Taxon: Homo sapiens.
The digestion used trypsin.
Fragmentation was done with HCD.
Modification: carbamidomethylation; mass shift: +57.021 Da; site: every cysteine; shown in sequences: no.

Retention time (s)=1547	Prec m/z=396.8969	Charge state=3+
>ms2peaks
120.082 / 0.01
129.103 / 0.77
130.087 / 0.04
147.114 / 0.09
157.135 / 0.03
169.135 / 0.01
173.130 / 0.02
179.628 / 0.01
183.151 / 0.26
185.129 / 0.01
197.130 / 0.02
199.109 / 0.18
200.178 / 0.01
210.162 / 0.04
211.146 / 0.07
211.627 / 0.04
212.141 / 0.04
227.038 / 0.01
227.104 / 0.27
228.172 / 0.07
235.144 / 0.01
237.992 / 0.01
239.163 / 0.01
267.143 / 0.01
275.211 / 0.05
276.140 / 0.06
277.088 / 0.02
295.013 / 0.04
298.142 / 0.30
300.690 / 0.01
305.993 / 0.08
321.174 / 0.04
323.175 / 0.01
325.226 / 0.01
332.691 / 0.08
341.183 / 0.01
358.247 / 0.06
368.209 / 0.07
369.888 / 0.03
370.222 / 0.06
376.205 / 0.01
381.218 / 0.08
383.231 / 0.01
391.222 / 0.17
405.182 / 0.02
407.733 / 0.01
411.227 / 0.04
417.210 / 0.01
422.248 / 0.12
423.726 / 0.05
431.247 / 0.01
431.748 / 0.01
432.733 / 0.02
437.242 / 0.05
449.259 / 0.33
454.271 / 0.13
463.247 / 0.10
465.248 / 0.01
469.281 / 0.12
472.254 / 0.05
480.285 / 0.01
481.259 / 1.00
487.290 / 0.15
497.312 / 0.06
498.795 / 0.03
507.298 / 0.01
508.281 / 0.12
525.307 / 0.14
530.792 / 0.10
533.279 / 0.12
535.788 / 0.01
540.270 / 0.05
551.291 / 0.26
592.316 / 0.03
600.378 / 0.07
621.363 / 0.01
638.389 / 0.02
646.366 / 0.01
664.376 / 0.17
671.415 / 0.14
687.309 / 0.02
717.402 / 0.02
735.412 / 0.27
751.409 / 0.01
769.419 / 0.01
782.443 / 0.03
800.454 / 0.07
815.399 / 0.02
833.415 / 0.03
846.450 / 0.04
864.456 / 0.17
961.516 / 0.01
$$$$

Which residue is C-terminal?
Lysine (K)

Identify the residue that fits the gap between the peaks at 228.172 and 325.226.
The difference is 97.054, which corresponds to proline (P), residue mass 97.053.

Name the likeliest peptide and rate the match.
KVPEALEM(ox)KK (confidence 0.99)

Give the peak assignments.
147.114 = y1 +K | 275.211 = y2 +K | 422.248 = y3 +M(ox) | 211.627 = y3^2 | 551.291 = y4 +E | 664.376 = y5 +L | 332.691 = y5^2 | 735.412 = y6 +A | 368.209 = y6^2 | 864.456 = y7 +E | 432.733 = y7^2 | 961.516 = y8 +P | 481.259 = y8^2 | 321.174 = y8^3 | 530.792 = y9^2 +V | 228.172 = b2 +KV | 325.226 = b3 +P | 454.271 = b4 +E | 525.307 = b5 +A | 638.389 = b6 +L | 129.103 = y1-18 | 130.087 = y1-17 | 358.247 = y3-64 | 179.628 = y3-64^2 | 487.290 = y4-64 | 533.279 = y4-18 | 267.143 = y4-18^2 | 600.378 = y5-64 | 646.366 = y5-18 | 300.690 = y5-64^2 | 671.415 = y6-64 | 717.402 = y6-18 | 800.454 = y7-64 | 846.450 = y7-18 | 423.726 = y7-18^2 | 449.259 = y8-64^2 | 472.254 = y8-18^2 | 498.795 = y9-64^2 | 210.162 = b2-18 | 211.146 = b2-17 | 437.242 = b4-17 | 507.298 = b5-18 | 508.281 = b5-17 | 621.363 = b6-17 | 200.178 = a2 | 497.312 = a5 | 391.222 = precursor-17^3 | 157.135 = internal AL-28 | 169.135 = internal VP-28 | 185.129 = internal AL | 197.130 = internal VP | 199.109 = internal PE-28 | 227.104 = internal PE | 276.140 = internal M(ox)K | 277.088 = internal EM(ox) | 298.142 = internal PEA | 405.182 = internal EM(ox)K | 411.227 = internal PEAL | 540.270 = internal PEALE | 687.309 = internal PEALEM(ox)